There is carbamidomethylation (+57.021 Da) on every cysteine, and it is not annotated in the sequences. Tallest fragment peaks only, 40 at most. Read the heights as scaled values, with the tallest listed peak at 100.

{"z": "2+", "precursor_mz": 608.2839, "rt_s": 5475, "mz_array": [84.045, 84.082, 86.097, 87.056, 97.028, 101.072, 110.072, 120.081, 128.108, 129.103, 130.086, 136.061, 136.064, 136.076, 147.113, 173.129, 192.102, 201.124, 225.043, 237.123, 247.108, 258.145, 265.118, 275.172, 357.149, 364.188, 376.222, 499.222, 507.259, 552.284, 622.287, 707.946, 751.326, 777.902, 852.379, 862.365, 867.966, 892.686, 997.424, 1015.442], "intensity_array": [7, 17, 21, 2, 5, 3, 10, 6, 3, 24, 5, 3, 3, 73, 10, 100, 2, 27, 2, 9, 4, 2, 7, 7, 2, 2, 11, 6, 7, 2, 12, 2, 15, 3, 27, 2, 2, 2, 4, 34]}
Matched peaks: 147.113 [y1 +K]; 275.172 [y2 +Q]; 376.222 [y3 +T]; 507.259 [y4 +M]; 622.287 [y5 +D]; 751.326 [y6 +E]; 852.379 [y7 +T]; 1015.442 [y8 +Y]; 201.124 [b2 +SL]; 364.188 [b3 +Y]; 129.103 [y1-H2O]; 130.086 [y1-NH3]; 258.145 [y2-NH3]; 997.424 [y8-H2O]; 499.222 [y8-H2O²⁺]; 173.129 [a2]; 237.123 [internal YT-CO]; 247.108 [internal YT-H2O]; 265.118 [internal YT]; 84.045 [immonium E-H2O]; 84.082 [immonium K-NH3]; 86.097 [immonium L/I]; 101.072 [immonium Q]; 136.076 [immonium Y]
Top candidate: SLYTEDMTQK (secure)
Theoretical neutral mass: 1214.5489 Da; Explained intensity: 89%; Protein's organism: Homo sapiens; Order taken from the database: S1-L2

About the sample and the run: The sample material stems from Homo sapiens. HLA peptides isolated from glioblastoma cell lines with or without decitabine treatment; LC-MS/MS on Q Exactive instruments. Recorded for this sample: material: glioblastoma cell line cells. The experiment used HCD for fragmentation.